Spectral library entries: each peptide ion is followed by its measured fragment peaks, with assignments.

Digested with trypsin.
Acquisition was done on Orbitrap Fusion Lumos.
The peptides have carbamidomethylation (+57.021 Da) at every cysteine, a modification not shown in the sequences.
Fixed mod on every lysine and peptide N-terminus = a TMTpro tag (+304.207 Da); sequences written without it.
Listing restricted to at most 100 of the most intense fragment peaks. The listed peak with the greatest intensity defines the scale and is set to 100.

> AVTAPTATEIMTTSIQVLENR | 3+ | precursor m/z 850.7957
(171.1125, 2) [int(PT-CO)] (175.1183, 4) [y1] (181.0964, 5) [int(PT-H2O)] (185.0911, 2) (199.1068, 3) [int(PT)] (226.8210, 20)
(231.0966, 4) [int(TE)] (233.0942, 2) [int(MT)] (242.1489, 3) [int(IQ)] (252.1334, 5) [int(TAP-H2O)] (270.1438, 3) [int(TAP)] (272.1361, 2) [y2-NH3]
(279.6809, 3) (284.1220, 2) (289.1608, 12) [y2] (305.2141, 2) [tag ion] (315.1992, 9) (324.2046, 5)
(329.1800, 2) [int(SIQ)] (335.1698, 2) (353.1802, 28) (371.1916, 4) [int(TAPT)] (372.7309, 5) (376.2502, 7) [b1]
(414.2488, 14) (418.2034, 10) [y3] (423.2545, 11) (449.7676, 29) (458.7737, 6) (475.3177, 10) [b2]
(491.2854, 9) (500.2912, 34) (503.3495, 5) (509.2956, 11) (531.2864, 14) [y4] (558.3546, 6) [b3-H2O]
(564.8122, 32) (573.8187, 7) (576.3642, 17) [b3] (613.3186, 2) [int(PTATEI)] (619.4067, 3) [a4] (629.3923, 12) [b4-H2O]
(630.3522, 15) [y5] (646.3994, 4) (647.4022, 100) [b4] (727.5603, 1) (740.4048, 2) [y6-H2O] (741.3884, 4) [y6-NH3]
(746.4003, 2) (746.9039, 2) (758.4106, 17) [y6] (790.7623, 1) (827.4907, 4) [b6-H2O] (843.4824, 2)
(844.5006, 1) (845.5002, 10) [b6] (871.4940, 17) [y7] (898.5296, 2) [b7-H2O] (916.5396, 10) [b7] (941.5057, 2) [y8-NH3]
(958.5266, 20) [y8] (974.5759, 1) (999.5748, 4) [b8-H2O] (1017.5845, 3) [b8] (1041.5671, 2) [y9-H2O] (1042.5574, 2) [y9-NH3]
(1059.5743, 19) [y9] (1063.5737, 1) (1118.6223, 1) (1125.6096, 2) (1128.6158, 2) [b9-H2O] (1142.6108, 2) [y10-H2O]
(1143.6017, 3) [y10-NH3] (1146.6282, 15) [b9] (1160.6198, 30) [y10] (1247.6421, 1) (1259.7120, 5) [b10] (1273.6465, 2) [y11-H2O]
(1274.6544, 3) [y11-H2O M+1] (1275.6421, 2) (1291.6626, 25) [y11] (1404.7479, 7) [y12] (1405.7482, 9) [y12 M+1] (1533.7844, 3) [y13]
(1534.7830, 3) [y13 M+1]
Confidence: 99%